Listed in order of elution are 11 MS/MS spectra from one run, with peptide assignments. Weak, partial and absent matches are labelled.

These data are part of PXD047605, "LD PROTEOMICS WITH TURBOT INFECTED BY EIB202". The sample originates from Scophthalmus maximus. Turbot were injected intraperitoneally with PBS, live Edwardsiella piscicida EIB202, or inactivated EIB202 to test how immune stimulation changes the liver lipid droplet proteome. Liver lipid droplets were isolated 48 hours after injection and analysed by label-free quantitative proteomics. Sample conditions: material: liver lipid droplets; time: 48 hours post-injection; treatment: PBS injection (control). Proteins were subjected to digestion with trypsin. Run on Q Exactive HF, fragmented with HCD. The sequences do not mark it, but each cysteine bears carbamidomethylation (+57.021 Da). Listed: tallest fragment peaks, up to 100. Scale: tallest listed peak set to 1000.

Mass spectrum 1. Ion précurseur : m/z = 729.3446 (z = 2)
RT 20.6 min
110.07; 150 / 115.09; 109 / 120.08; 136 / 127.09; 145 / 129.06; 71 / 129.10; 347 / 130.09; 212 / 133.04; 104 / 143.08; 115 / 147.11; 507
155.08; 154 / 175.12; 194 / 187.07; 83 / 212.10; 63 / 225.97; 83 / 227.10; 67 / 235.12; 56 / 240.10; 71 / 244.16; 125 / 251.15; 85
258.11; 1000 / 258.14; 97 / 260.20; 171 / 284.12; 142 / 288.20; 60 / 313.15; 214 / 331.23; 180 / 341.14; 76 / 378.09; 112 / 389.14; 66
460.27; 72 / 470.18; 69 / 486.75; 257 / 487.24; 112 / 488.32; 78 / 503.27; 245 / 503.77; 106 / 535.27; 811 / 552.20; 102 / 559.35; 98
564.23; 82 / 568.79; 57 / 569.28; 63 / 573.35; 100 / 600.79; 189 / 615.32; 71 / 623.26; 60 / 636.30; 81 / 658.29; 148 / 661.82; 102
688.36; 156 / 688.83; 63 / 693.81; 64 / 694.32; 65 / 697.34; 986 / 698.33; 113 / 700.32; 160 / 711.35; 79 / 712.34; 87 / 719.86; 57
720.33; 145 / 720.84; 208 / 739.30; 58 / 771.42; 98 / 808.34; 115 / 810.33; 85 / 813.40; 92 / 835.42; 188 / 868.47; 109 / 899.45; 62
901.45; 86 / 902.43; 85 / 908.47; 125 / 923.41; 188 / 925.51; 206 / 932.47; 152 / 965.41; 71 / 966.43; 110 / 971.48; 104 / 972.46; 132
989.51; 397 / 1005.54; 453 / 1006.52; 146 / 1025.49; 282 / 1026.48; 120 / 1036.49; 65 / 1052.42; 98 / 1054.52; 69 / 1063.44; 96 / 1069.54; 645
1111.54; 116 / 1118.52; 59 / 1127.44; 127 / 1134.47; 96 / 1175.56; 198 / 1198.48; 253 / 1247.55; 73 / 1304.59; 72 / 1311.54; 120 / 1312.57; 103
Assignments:
110.07 immonium H
115.09 a2+
129.10 y1-H2O+
130.09 y1-NH3+
143.08 b2+
147.11 y1+
240.10 b3-H2O+
258.11 b3+
260.20 y2+
331.23 y3+
389.14 b4+
460.27 y4+
486.75 y8++
535.27 y9++
564.23 b10++
568.79 y10-CH4SO++
573.35 y5+
600.79 y10++
623.26 b6+
658.29 y11++
661.82 y12-CH4SO++
693.81 y12++
697.34 p-CH4SO++
720.33 p-H2O++
720.84 p-NH3++
739.30 internal PHM(ox)DIE
771.42 y7-CH4SO+
835.42 y7+
972.46 y8+
1005.54 y9-CH4SO+
1069.54 y9+
1127.44 b10+
1198.48 b11+
Call: AADMPHM(ox)DIEALK - almost certain
Theoretical neutral mass: 1456.6690 Da; Residues whose order the peaks leave open: M7-D8
Another precursor seems to contribute: GPEGEGPM(ox)EASIIR (2+), giving b2+ 155.08, y1+ 175.12, b3+ 284.12, y2+ 288.20, b5+ 470.18, y4+ 488.32, y5+ 559.35, y9+ 989.51, y11+ 1175.56

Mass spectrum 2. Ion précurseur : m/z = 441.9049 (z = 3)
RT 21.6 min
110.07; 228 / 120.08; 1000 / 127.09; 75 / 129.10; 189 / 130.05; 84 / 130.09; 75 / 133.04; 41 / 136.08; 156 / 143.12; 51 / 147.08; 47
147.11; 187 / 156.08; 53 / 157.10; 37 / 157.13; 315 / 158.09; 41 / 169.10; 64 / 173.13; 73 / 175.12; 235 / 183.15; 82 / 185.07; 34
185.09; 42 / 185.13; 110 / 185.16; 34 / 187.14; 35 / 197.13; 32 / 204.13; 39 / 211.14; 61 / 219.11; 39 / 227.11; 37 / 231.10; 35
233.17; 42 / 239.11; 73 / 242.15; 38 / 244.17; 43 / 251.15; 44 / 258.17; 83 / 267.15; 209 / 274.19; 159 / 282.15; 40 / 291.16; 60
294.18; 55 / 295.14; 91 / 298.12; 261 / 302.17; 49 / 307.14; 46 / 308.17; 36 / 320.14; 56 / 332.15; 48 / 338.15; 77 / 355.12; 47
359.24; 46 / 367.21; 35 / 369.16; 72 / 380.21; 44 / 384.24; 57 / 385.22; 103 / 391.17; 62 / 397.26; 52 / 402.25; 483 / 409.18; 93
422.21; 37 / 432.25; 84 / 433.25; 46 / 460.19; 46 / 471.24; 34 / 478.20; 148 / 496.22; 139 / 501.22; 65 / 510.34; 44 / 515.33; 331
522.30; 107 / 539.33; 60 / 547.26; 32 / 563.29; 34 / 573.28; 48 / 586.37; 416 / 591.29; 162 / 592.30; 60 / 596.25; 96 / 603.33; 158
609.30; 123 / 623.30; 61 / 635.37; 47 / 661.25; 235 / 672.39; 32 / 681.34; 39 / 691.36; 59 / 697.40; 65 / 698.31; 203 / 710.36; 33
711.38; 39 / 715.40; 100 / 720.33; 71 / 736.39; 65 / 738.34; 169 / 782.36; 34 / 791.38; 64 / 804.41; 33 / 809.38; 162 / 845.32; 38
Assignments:
110.07 immonium H
158.09 y1-NH3+
175.12 y1+
258.17 y4++
274.19 y2+
320.14 b3-H2O+
338.15 b3+
384.24 y3-H2O+
385.22 y3-NH3+
391.17 b4-H2O+
402.25 y3+
409.18 b4+
478.20 b5-H2O+
496.22 b5+
515.33 y4+
586.37 y5+
591.29 b6-H2O+
609.30 b6+
697.40 y6-H2O+
715.40 y6+
720.33 b7-H2O+
738.34 b7+
809.38 b8+
Call: EAHASLEALQVR - almost certain
Theoretical neutral mass: 1322.6943 Da; Residues whose order the peaks leave open: E1-H3

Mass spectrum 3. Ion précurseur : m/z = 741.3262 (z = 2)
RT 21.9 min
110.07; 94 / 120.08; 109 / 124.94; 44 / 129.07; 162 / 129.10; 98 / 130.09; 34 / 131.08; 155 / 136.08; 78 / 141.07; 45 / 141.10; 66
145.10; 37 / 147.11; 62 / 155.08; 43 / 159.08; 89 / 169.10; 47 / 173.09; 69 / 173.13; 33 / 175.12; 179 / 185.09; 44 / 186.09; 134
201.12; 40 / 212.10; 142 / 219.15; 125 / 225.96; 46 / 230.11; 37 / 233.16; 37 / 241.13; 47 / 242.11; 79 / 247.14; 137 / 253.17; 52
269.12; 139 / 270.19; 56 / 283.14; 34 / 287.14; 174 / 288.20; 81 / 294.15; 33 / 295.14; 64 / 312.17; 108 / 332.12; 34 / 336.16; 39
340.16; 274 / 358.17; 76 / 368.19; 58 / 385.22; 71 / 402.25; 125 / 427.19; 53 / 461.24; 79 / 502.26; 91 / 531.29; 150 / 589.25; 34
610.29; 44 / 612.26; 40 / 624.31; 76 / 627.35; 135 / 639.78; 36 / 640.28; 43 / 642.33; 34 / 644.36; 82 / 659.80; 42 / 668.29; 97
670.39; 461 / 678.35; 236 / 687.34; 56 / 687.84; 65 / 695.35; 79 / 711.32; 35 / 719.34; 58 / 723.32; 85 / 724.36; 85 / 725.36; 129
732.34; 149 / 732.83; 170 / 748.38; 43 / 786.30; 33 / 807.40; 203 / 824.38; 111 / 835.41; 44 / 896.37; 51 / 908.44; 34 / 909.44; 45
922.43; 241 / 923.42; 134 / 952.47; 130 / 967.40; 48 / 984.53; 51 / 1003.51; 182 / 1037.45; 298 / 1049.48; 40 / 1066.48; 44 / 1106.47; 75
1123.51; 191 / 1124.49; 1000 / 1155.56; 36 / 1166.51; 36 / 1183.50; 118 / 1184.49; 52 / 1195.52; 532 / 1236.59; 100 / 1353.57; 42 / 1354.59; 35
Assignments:
120.08 immonium F
129.07 b2+
131.08 internal GT-CO
141.07 internal GT-H2O
145.10 internal TA-CO
155.08 internal TA-H2O
159.08 internal GT
173.09 internal TA
175.12 y1+
186.09 b3+
212.10 internal AGT-H2O
230.11 internal AGT
269.12 b4-H2O+
270.19 y2-H2O+
287.14 b4+
288.20 y2+
340.16 b5-H2O+
358.17 b5+
385.22 y3-NH3+
402.25 y3+
427.19 b6-H2O+
531.29 y4+
589.25 y10-H2O++
639.78 y11-H2O++
640.28 y11-NH3++
668.29 y12-H2O++
678.35 y5+
732.83 p-NH3++
807.40 y6+
922.43 y7+
1037.45 y8+
1106.47 y9-H2O+
1124.49 y9+
1195.52 y10+
1353.57 y12+
Call: GAGTASDDEFENLR - almost certain
Theoretical neutral mass: 1480.6430 Da; Residues whose order the peaks leave open: G1-A2
Another precursor seems to contribute: VFLGNQEAYGTQR (2+), giving b2+ 247.14, y4+ 461.24, y5+ 624.31, y6+ 695.35, y9+ 1066.48, y10+ 1123.51, y11+ 1236.59

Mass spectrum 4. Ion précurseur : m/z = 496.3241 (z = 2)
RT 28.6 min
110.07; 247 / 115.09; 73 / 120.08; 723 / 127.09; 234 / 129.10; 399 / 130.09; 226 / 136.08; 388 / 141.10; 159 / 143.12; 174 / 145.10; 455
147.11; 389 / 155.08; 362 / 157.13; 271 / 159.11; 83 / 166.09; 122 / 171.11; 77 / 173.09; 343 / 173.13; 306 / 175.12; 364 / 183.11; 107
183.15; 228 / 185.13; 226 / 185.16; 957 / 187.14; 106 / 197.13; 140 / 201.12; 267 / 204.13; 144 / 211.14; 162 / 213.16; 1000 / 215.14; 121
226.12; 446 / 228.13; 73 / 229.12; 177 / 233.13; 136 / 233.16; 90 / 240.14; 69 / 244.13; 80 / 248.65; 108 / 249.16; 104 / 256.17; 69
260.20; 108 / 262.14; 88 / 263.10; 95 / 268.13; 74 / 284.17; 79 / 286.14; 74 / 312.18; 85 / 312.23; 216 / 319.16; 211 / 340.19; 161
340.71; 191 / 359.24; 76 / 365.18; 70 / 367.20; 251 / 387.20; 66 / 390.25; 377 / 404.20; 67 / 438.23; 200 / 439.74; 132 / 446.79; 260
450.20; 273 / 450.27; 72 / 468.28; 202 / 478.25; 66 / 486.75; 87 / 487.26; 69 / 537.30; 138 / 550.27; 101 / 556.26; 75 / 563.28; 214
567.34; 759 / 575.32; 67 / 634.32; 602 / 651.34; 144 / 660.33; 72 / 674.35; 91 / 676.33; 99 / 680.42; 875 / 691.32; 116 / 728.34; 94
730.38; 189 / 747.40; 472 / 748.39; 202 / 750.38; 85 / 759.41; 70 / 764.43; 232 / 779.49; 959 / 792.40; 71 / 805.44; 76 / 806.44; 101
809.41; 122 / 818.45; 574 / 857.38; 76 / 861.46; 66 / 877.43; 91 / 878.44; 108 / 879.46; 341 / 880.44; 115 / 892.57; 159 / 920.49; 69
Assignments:
110.07 immonium H
175.12 y1+
185.16 a2+
213.16 b2+
248.65 y4++
312.23 b3+
340.71 y6++
359.24 y3+
390.25 y7++
446.79 y8++
567.34 y5+
680.42 y6+
779.49 y7+
892.57 y8+
Call: VLVLAHLAR - almost certain
Theoretical neutral mass: 990.6338 Da; Residues whose order the peaks leave open: L7-A8

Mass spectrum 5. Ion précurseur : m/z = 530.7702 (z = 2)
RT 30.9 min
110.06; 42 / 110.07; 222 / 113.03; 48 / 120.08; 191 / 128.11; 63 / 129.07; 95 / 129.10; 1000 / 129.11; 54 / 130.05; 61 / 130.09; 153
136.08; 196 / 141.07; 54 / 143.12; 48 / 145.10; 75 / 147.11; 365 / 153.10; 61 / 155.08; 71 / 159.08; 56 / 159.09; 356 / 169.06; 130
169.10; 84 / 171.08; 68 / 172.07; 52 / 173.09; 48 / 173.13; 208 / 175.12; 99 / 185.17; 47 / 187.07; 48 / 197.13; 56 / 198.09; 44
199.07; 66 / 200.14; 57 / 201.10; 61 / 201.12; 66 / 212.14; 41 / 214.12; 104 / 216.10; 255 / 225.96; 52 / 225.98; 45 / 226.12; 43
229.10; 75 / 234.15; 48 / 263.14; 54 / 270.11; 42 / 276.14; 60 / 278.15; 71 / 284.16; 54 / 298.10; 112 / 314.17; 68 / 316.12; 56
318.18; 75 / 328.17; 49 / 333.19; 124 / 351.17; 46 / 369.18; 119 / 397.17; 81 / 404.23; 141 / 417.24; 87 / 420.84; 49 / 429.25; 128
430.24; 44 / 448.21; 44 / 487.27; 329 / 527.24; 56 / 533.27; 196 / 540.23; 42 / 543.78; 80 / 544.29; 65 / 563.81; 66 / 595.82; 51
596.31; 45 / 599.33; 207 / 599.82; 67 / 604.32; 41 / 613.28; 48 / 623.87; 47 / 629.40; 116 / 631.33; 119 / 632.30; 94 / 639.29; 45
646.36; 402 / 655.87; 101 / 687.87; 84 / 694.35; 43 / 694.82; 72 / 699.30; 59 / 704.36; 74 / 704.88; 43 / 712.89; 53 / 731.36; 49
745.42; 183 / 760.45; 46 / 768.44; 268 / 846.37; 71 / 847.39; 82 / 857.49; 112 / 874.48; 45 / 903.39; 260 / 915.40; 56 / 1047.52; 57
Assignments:
129.10 y1-H2O+
130.09 y1-NH3+
147.11 y1+
159.08 a2+
159.09 immonium W
169.06 b2-H2O+
187.07 b2+
298.10 b3-H2O+
314.17 internal LEA
316.12 b3+
333.19 y2+
397.17 b4-H2O+
404.23 y3+
533.27 y4+
646.36 y5+
745.42 y6+
874.48 y7+
Call: EGEVLEAWK - almost certain
Theoretical neutral mass: 1059.5237 Da; Residues whose order the peaks leave open: E1-G2

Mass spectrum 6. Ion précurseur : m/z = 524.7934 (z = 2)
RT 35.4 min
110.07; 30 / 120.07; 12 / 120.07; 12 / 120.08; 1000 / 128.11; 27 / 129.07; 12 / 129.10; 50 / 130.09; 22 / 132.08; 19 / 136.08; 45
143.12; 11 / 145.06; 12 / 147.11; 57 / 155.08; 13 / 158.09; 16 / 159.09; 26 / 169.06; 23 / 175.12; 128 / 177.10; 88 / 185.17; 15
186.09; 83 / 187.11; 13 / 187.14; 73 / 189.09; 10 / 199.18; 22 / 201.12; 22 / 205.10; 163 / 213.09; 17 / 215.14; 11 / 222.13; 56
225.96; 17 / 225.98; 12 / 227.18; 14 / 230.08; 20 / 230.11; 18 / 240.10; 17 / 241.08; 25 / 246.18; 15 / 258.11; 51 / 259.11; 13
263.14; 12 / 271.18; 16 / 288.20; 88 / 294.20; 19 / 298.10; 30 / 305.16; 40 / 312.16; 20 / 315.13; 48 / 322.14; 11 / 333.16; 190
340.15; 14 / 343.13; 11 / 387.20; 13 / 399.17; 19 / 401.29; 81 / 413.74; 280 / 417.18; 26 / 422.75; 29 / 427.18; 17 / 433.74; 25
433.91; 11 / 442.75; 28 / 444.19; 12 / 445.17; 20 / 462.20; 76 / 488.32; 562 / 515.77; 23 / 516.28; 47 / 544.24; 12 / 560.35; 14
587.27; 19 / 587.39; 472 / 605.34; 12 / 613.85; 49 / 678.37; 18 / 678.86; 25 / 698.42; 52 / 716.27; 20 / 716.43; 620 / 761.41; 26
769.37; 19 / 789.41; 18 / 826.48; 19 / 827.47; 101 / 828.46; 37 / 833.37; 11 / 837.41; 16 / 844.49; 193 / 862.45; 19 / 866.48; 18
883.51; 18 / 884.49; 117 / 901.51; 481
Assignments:
120.08 immonium F
158.09 y1-NH3+
175.12 y1+
177.10 a2+
186.09 internal GQ
187.11 internal VS
199.18 internal LL-CO
201.12 internal SL
205.10 b2+
227.18 internal LL
230.11 internal QE-CO
240.10 internal QE-H2O
258.11 internal QE
271.18 y2-NH3+
288.20 y2+
294.20 y5++
305.16 a3+
315.13 internal GQE
333.16 b3+
401.29 y3+
413.74 y7-H2O++
422.75 y7++
442.75 y8-NH3++
444.19 b4-H2O+
445.17 b4-NH3+
462.20 b4+
488.32 y4+
516.28 p-NH3++
544.24 b5-NH3+
587.39 y5+
698.42 y6-H2O+
716.43 y6+
826.48 y7-H2O+
827.47 y7-NH3+
844.49 y7+
883.51 y8-H2O+
884.49 y8-NH3+
901.51 y8+
Call: FGQEVSLLR - almost certain
Theoretical neutral mass: 1047.5713 Da; Residues whose order the peaks leave open: none

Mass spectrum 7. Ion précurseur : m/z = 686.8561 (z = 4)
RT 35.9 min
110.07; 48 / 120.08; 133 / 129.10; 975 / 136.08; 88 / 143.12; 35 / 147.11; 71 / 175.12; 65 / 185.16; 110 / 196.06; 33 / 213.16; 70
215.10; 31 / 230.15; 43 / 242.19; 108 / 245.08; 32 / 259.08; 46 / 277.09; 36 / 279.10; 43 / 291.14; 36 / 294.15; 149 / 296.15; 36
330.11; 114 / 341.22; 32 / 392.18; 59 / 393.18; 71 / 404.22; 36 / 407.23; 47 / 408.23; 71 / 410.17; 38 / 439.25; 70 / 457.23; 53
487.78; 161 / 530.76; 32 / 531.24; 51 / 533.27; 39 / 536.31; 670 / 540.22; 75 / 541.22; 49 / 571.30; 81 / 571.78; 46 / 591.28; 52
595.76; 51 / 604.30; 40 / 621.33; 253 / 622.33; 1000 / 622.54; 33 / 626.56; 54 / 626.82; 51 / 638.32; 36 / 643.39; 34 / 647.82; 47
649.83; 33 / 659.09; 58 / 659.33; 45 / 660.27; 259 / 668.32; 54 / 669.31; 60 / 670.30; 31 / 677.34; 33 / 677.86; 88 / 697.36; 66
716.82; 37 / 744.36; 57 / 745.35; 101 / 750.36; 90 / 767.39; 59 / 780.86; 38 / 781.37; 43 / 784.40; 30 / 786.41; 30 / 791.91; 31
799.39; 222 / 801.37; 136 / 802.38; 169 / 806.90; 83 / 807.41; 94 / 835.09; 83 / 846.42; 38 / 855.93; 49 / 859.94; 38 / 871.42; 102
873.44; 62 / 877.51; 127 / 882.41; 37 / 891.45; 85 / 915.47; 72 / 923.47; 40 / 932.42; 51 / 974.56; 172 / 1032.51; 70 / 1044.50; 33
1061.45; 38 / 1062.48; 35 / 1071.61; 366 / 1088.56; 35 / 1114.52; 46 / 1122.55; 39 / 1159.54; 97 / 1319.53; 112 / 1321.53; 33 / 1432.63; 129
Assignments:
110.07 immonium H
120.08 immonium F
136.08 immonium Y
175.12 y1+
242.19 b2+
341.22 internal QLV
439.25 y7++
487.78 y8++
530.76 b8++
536.31 y9++
626.56 y20++++
626.82 y20++++ isotope
643.39 y5+
780.86 b12++
781.37 b12++ isotope
786.41 y13++
835.09 y20+++
877.51 y7+
974.56 y8+
1071.61 y9+
Call: IKPCFYHNIEEEIPPPHQQLVR - highly likely
Theoretical neutral mass: 2743.3904 Da; Residues whose order the peaks leave open: I1-K2, P3-N8, P16-H17, Q18-V21

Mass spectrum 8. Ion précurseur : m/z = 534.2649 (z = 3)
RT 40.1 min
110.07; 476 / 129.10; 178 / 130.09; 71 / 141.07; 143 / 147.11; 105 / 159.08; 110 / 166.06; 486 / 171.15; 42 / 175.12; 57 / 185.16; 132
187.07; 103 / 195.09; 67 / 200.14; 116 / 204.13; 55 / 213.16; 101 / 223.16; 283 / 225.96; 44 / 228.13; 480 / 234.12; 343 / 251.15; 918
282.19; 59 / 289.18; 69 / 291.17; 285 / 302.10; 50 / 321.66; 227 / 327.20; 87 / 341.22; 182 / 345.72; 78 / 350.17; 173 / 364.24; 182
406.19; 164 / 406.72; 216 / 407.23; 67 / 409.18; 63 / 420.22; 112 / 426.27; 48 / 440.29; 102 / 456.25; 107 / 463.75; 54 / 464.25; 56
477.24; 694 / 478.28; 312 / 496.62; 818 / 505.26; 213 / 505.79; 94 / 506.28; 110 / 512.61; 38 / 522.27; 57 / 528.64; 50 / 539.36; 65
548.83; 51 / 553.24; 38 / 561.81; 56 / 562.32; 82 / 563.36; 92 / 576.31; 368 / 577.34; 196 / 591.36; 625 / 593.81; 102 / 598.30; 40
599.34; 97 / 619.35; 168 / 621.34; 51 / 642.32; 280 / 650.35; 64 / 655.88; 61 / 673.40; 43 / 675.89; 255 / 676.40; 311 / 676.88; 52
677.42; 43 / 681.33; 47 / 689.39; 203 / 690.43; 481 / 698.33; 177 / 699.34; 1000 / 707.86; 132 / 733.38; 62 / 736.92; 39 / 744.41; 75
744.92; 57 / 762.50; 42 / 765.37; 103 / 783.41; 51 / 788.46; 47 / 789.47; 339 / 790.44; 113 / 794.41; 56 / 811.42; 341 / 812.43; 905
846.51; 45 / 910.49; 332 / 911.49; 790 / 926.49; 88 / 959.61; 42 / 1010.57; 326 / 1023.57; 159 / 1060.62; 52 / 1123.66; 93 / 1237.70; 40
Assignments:
110.07 immonium H
159.08 a2+
175.12 y1+
187.07 b2+
302.10 b3+
463.75 y7++
464.25 y7++ isotope
561.81 y9-CH4SO++
593.81 y9++
650.35 y10++
699.34 y11-NH3++
707.86 y11++
733.38 y12-CH4SO++
765.37 y12++
926.49 y7+
Call: ADDLM(ox)LHPEFLQR - highly likely
Theoretical neutral mass: 1599.7715 Da; Residues whose order the peaks leave open: M5-L6, H7-Q12
Another precursor seems to contribute: KPDIDEIVLVGGSTR (3+), giving y4+ 420.22, y5+ 477.24, y6+ 576.31, y7+ 689.39, b6+ 698.33, y8+ 788.46, b7+ 811.42, b8+ 910.49, b9+ 1023.57

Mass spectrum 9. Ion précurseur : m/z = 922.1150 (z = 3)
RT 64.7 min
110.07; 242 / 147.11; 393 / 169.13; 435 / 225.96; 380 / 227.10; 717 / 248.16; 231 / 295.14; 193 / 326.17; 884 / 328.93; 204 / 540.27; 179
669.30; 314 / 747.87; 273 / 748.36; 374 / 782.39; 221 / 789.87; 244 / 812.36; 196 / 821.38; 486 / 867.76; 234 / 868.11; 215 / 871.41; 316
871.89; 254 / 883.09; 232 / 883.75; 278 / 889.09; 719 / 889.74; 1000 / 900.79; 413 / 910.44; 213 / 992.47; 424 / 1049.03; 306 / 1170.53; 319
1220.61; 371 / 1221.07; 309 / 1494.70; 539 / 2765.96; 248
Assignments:
110.07 immonium H
147.11 y1+
169.13 a2+
248.16 y2+
326.17 b3+
540.27 b5+
669.30 b6+
747.87 y12++
782.39 b7+
812.36 y13-H2O++
821.38 y13++
889.09 y22+++
1170.53 y19++
1494.70 y12+
Call: VPEVDEIEIVM(ox)PNQHYFTIDMTK - highly likely
Theoretical neutral mass: 2763.3136 Da; Residues whose order the peaks leave open: P2-E3, E8-V10, P12-M21

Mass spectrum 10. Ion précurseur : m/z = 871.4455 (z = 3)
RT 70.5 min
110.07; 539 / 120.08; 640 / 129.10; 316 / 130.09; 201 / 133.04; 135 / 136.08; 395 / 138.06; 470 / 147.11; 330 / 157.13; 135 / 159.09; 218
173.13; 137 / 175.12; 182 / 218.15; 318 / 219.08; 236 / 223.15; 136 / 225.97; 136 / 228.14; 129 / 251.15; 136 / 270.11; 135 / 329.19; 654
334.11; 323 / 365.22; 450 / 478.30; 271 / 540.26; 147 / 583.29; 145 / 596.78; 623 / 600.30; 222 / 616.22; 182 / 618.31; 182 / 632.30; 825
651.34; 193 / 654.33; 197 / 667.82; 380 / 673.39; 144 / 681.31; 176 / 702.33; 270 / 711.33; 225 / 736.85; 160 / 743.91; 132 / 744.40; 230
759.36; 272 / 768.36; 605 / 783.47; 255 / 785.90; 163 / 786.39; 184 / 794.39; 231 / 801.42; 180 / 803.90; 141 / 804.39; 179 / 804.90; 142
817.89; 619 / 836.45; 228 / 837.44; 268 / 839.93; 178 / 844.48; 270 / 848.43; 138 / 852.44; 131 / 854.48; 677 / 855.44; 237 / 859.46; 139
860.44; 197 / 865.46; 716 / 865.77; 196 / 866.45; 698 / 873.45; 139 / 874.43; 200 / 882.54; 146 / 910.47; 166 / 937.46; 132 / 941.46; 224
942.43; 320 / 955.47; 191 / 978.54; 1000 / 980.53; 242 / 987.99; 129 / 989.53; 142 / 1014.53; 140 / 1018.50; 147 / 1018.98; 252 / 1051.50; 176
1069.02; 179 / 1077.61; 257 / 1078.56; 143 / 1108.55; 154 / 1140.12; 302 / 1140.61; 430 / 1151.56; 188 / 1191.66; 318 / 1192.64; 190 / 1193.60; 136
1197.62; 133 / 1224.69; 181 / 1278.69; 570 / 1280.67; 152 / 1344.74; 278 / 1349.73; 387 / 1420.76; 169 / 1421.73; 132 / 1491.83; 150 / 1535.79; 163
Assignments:
110.07 immonium H
120.08 immonium F
129.10 y1-H2O+
130.09 y1-NH3+
133.04 immonium C(cam)
147.11 y1+
218.15 y2+
219.08 b2+
223.15 internal HL-CO
228.14 internal QV
251.15 internal HL
270.11 b3-CH4SO+
334.11 b3+
365.22 y3+
478.30 y4+
596.78 b10++
632.30 b11++
667.82 b12++
681.31 b6+
702.33 b13-H2O++
711.33 b13++
759.36 b14-H2O++
768.36 b14++
794.39 b7+
817.89 b15++
836.45 y15++
848.43 y7-NH3+
865.46 y7+
865.77 p-NH3+++
874.43 b16++
941.46 b8+
978.54 y8+
1014.53 y18-NH3++
1018.50 b18++
1077.61 y9+
1140.12 y20++
1191.66 y10+
1197.62 y21++
1278.69 y11+
1349.73 y12+
1420.76 y13+
Call: AM(ox)DPHLLFHNAASNVICQVLFAK - almost certain
Theoretical neutral mass: 2611.3039 Da; Residues whose order the peaks leave open: A1-M2, P4-L6, H9-N10, C17-Q18

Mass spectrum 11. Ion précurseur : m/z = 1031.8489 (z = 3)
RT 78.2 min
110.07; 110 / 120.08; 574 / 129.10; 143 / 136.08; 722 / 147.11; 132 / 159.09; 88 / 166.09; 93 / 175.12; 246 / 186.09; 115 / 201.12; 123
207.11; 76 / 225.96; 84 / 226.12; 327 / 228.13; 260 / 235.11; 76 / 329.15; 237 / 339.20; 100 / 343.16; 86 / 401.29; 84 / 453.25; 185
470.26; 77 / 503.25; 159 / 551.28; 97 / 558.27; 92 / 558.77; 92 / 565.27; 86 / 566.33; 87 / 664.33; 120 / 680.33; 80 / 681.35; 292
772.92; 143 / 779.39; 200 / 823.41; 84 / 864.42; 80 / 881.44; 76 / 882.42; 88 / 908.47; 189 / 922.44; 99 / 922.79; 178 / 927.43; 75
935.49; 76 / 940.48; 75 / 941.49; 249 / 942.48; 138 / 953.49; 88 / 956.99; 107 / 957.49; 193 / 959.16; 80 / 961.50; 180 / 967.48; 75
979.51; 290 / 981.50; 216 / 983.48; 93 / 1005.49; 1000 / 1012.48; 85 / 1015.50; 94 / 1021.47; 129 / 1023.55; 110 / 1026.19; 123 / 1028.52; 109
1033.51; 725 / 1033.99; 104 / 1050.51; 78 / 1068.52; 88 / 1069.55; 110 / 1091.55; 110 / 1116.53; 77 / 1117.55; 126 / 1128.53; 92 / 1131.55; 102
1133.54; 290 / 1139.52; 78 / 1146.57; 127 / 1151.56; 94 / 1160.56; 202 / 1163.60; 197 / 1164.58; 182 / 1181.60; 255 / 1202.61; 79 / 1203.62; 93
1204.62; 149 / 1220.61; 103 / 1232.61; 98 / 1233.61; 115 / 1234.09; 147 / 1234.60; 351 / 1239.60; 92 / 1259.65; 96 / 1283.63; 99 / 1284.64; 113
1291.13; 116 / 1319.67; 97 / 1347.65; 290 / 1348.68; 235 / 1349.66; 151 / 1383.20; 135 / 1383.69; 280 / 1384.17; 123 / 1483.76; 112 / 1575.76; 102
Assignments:
175.12 y1+
339.20 internal LPQ
343.16 internal NLD
401.29 y3+
453.25 internal PQIN
503.25 y8++
558.27 y9-H2O++
558.77 y9-NH3++
566.33 internal PQINL
864.42 b8-H2O+
882.42 b8+
908.47 y15++
941.49 y8-CH4SO+
953.49 a9+
956.99 y16++
957.49 y16++ isotope
981.50 b9+
1005.49 y8+
1026.19 p-NH3+++
1050.51 b10-H2O+
1068.52 b10+
1069.55 y9-CH4SO+
1116.53 y9-NH3+
1133.54 y9+
1163.60 b11-H2O+
1164.58 b11-NH3+
1181.60 b11+
1232.61 y10+
1233.61 y10+ isotope
1347.65 y11+
Call: TTPPENIEVSLPQINLDVQPDM(ox)NMLIR - about even; else TTPPENIEVSLPQINLDVQPDMNM(ox)LIR - about even
Same sequence; the site is what is uncertain.